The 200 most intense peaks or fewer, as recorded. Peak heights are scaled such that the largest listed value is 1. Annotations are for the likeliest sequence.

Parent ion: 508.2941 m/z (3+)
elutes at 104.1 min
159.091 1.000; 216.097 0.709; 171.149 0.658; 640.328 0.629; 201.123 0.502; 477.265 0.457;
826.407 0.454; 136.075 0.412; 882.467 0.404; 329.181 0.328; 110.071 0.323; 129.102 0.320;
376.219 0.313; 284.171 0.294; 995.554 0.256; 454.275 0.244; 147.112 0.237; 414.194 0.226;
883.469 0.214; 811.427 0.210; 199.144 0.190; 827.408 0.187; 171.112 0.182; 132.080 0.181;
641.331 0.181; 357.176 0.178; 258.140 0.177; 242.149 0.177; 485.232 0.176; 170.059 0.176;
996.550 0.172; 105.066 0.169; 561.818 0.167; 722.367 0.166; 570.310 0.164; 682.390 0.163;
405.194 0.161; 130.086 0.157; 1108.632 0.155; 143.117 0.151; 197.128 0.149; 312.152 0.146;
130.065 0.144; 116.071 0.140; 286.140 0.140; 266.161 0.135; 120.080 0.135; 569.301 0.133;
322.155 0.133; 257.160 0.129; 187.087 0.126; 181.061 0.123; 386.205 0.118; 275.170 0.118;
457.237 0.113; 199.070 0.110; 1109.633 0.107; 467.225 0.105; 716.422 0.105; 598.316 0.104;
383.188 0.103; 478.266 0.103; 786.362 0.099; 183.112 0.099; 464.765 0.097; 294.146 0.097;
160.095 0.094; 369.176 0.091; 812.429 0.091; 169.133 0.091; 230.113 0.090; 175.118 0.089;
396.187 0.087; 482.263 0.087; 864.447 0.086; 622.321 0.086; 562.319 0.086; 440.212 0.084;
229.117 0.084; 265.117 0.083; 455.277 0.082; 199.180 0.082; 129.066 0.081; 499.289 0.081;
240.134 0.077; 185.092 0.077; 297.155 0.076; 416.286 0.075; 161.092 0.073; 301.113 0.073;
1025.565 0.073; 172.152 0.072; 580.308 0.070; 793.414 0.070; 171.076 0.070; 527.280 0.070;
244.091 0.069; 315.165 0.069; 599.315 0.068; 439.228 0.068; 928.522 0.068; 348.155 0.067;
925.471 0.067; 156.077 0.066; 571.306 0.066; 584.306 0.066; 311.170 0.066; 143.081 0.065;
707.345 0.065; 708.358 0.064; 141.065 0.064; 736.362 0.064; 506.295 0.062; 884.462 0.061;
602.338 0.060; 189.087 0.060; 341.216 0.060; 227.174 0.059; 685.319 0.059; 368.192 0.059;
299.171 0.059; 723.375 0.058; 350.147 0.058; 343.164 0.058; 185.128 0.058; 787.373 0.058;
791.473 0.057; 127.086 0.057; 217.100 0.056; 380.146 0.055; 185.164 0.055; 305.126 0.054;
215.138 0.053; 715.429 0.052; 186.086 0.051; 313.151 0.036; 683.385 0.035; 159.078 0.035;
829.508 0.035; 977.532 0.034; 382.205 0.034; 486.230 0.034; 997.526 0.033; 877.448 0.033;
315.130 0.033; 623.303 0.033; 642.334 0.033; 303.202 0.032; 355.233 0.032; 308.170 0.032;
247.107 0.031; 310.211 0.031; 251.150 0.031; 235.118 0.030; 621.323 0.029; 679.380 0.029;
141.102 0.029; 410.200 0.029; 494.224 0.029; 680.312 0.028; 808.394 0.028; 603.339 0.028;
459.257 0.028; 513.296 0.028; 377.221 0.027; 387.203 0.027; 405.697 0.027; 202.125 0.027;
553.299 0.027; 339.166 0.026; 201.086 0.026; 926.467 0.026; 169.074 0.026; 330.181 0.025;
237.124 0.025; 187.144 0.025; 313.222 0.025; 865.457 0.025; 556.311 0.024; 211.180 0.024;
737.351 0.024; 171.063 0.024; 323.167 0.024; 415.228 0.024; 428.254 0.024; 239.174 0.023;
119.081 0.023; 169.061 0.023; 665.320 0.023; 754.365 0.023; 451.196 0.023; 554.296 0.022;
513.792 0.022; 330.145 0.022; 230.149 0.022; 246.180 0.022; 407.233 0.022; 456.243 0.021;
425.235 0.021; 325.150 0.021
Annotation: y1 (147.112), y2 (284.171), y4 (454.275), y5 (569.301), y6 (682.390), y7 (811.427), y8 (882.467), y9 (995.554), y10 (1108.632), b2 (199.144), y1-H2O (129.102), y1-NH3 (130.086), y2-H2O (266.161), y7-H2O (793.414), y8-H2O (864.447), y9-H2O (977.532), b13-H2O 2+ (679.380), a2 (171.149), LDG internal (286.140), VSQ-H2O internal (297.155), GLH internal (308.170), SQL-H2O internal (311.170), VSQ internal (315.165), SQL internal (329.181), QLL internal (355.233), immonium H (110.071), a2 iso1 (172.152), SQL internal iso1 (330.181), y4 iso1 (455.277), y7 iso1 (812.429), y8-H2O iso1 (865.457), y8 iso1 (883.469), y9 iso1 (996.550), y10 iso1 (1109.633)
Shortlist: {"VVSQLLAELDGLHK as its M+1 isotope": 0.90}
Modifications: none | Monoisotopic mass: 1520.8562 Da | Neutral mass: 1521.860 Da (M+1 peak)

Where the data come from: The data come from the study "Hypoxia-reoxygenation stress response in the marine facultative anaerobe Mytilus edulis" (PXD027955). The analysed material came from Mytilus edulis. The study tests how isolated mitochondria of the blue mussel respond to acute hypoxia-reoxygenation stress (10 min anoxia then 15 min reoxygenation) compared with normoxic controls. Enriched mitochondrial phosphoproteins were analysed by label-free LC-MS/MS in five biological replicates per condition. The sample: material: digestive gland mitochondria; extract: phosphoprotein enrichment; treatment: normoxic control. enzyme=trypsin. The mass spectrometer used for acquisition was Q Exactive.